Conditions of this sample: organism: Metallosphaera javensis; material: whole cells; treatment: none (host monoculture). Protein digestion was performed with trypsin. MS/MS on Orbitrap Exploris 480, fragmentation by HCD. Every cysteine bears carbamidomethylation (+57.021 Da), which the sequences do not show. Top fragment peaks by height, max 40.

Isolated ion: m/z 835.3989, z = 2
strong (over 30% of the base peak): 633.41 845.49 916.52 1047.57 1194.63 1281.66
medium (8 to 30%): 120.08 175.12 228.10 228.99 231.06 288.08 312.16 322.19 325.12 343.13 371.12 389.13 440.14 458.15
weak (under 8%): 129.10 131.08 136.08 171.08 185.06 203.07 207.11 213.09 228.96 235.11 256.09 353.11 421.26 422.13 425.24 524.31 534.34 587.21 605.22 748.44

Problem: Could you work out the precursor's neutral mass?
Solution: (m/z − 1.00728) × 2 = 1668.783 Da.

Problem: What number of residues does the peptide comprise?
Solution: Residue count: 15.

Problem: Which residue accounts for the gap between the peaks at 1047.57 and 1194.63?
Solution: The interval measures 147.06 and matches phenylalanine (F), residue mass 147.07.

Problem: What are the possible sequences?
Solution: EDGSSFMAPDVLVFR
Assignment confidence: secure, 99%

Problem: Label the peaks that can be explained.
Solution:
120.08  imm(F)
175.12  y1+
207.11  internal-SF-CO
213.09  internal-PD
235.11  internal-SF
312.16  internal-PDV
322.19  y2+
371.12  b4-H2O+
389.13  b4+
421.26  y3+
425.24  internal-PDVL
458.15  b5-H2O+
524.31  internal-PDVLV
534.34  y4+
605.22  b6-H2O+
633.41  y5+
748.44  y6+
845.49  y7+
916.52  y8+
1047.57  y9+
1194.63  y10+
1281.66  y11+

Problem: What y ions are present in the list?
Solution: y1, y2, y3, y4, y5, y6, y7, y8, y9, y10 and y11.

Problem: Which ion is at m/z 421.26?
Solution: The peak at m/z 421.26 is assigned to y3+, which represents the last 3 residues (VFR), charge 1+.

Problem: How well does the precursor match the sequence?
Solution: The calculated value is m/z 835.3982, and the resulting error is +0.9 ppm.

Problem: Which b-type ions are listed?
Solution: b4.